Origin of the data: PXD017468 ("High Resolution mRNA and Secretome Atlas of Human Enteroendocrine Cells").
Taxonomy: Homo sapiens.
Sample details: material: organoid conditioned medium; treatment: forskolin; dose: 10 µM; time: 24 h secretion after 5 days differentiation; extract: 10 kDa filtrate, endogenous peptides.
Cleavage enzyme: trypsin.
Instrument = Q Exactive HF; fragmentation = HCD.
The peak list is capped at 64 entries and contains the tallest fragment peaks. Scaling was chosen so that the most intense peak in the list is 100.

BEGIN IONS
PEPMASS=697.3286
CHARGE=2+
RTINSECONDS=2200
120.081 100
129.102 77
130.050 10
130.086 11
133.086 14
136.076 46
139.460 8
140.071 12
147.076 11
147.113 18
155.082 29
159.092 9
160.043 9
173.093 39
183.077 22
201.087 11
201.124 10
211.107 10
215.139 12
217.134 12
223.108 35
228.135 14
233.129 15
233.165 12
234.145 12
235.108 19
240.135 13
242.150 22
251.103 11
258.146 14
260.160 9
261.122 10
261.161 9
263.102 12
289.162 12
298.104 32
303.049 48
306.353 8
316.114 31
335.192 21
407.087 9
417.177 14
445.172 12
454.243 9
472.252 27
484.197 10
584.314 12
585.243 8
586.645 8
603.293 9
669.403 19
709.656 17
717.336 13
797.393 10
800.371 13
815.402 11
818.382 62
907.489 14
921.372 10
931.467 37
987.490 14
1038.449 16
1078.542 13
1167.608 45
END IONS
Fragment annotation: 147.113: y1; 234.145: y2; 335.192: y3; 472.252: y4; 603.293: y5; 717.336: y6; 818.382: y7; 931.467: y8; 1078.542: y9; 201.087: b2; 316.114: b3; 129.102: y1-H2O; 130.086: y1-NH3; 454.243: y4-H2O; 800.371: y7-H2O; 183.077: b2-H2O; 298.104: b3-H2O; 445.172: b4-H2O; 173.093: a2; 484.197: TNMH internal; 120.081: imm(F)
Hits:
1. EADFLTNMHTSK (very high)
Elemental formula: C59H92N16O21S
Calculated mass: 1392.6344 Da
Explained intensity: 47%
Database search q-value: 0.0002
From protein: Neurotensin/neuromedin N (NTS, P30990)
Measured neutral mass: 1392.643 Da